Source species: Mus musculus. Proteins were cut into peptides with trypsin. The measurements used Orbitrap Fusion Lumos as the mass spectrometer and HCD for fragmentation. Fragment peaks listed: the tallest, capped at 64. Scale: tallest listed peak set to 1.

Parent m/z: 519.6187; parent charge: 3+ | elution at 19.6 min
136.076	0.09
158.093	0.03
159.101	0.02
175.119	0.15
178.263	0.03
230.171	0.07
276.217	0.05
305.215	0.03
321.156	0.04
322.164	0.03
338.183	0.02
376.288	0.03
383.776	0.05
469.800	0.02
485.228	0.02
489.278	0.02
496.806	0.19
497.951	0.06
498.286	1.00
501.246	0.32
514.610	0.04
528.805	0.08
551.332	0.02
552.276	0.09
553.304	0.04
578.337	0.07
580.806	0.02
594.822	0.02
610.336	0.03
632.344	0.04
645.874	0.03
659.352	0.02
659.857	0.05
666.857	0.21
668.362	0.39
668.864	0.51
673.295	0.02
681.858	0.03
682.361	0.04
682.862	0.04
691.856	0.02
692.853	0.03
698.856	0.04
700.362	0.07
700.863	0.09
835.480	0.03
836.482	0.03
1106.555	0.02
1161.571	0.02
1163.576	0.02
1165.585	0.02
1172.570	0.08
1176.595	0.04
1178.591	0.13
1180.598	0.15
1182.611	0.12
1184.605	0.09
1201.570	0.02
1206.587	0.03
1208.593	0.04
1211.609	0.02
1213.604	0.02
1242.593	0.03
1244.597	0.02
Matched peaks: 136.076 (immonium Y), 158.093 (y1-NH3), 175.119 (y1), 305.215 (intact tag), 321.156 (y2-NH3), 338.183 (y2), 498.286 (parent-CH4SO^3), 501.246 (y3), 528.805 (b4^2), 553.304 (y6^2), 610.336 (b5^2), 673.295 (y5), 682.862 (b6-H2O^2)
Likeliest peptide: [TMTpro]-M[Oxidation]K[TMTpro]GDYYR
Confidence in the match: high, 99%
Modified residues: a TMTpro tag on the N-terminus, oxidation on M1 and a TMTpro tag on K2; Chemical formula: C57[13C]14H111N13[15N]4O19S; Theoretical neutral mass: 1555.8314 Da; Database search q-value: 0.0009; Stretches of unproven order: G3-D4